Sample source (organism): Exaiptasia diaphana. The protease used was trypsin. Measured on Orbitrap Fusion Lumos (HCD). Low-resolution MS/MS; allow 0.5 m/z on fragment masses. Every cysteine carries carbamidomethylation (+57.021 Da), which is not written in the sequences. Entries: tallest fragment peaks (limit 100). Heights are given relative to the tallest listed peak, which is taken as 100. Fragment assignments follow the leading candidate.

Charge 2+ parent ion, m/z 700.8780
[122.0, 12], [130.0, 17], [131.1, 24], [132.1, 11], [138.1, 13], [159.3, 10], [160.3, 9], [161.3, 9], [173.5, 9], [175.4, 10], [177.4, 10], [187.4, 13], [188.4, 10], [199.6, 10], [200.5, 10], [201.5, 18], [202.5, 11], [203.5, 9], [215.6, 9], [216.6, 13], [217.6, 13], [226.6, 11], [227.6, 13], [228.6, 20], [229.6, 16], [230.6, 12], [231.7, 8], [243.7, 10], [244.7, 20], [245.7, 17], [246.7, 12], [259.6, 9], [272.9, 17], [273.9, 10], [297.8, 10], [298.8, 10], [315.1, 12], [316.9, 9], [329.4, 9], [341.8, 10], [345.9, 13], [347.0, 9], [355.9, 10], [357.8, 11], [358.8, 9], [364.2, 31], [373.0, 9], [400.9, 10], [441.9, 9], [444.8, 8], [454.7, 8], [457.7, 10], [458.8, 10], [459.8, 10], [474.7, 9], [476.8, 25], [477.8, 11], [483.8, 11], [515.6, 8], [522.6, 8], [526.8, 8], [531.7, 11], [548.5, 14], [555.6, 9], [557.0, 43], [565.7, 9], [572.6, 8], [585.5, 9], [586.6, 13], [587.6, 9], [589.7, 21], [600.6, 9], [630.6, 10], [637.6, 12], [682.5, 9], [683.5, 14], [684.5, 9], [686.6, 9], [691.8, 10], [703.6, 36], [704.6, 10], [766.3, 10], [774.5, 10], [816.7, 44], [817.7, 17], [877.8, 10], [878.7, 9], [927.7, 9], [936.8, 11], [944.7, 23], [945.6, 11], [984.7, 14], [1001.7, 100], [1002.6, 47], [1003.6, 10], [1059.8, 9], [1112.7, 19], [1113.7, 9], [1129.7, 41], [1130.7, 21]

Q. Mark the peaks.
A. y1 = 175.4, y5 = 589.7, y6 = 703.6, y7 = 816.7, y8 = 944.7, y9 = 1001.7, y10 = 1129.7, y10(2+) = 565.7, b6 = 585.5, y6 13C = 704.6, y7 13C = 817.7, y8 13C = 945.6, y9 13C = 1002.6, y10 13C = 1130.7

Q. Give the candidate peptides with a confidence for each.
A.
1. DGVQGQLNLLTSR (almost certain, 99%)

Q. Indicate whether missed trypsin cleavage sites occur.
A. None present.